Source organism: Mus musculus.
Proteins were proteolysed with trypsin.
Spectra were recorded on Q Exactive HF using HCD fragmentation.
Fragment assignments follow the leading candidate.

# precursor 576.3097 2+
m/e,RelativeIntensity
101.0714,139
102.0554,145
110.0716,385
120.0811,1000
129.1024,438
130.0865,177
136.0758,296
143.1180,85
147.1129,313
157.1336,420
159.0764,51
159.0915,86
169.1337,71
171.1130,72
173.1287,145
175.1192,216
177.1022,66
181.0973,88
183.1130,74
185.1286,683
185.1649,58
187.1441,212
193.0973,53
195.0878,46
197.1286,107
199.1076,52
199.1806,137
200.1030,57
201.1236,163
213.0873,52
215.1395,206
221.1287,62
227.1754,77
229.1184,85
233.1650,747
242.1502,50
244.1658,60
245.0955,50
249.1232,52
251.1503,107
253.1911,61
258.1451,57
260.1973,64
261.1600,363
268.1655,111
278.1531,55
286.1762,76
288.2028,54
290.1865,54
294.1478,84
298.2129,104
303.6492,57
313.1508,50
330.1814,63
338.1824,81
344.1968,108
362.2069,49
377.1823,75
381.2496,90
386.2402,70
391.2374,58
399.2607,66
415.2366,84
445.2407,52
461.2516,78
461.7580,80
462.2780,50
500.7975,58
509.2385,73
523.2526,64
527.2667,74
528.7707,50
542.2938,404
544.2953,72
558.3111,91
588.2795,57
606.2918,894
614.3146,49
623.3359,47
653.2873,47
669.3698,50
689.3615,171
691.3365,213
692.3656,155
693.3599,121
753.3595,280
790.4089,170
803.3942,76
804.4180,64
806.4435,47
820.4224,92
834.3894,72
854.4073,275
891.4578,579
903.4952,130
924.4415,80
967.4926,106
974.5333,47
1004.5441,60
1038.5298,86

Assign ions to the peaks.
ion	m/z
Q immonium	101.07
F immonium	120.08
y1-H2O	129.10
y1-NH3	130.09
y1	147.11
a2	157.13
b2	185.13
internal ALT-H2O	268.17
internal ALT	286.18
y2	294.15
b3	298.21
y5²⁺	303.65
internal PSQ	313.15
internal LTF-H2O	344.20
internal LTF	362.21
y6²⁺	377.18
b4-H2O	381.25
b4	399.26
y4-CH4SO	445.24
y4	509.24
y5-CH4SO	542.29
y5-H2O	588.28
y5	606.29
y6-CH4SO	689.36
y6	753.36
y7-CH4SO	790.41
y7	854.41
y8-CH4SO	903.50
y8	967.49
y9-CH4SO	974.53
y9	1038.53

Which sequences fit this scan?
LALTFPSQM(ox)K
Confidence: secure, 99%

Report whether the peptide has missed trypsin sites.
No, none.

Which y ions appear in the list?
y1, y2, y4, y5, y6, y7, y8 and y9.

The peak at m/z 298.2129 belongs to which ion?
m/z: 298.2129 | Ion: b3 | Description: the first 3 residues (LAL), charge 1+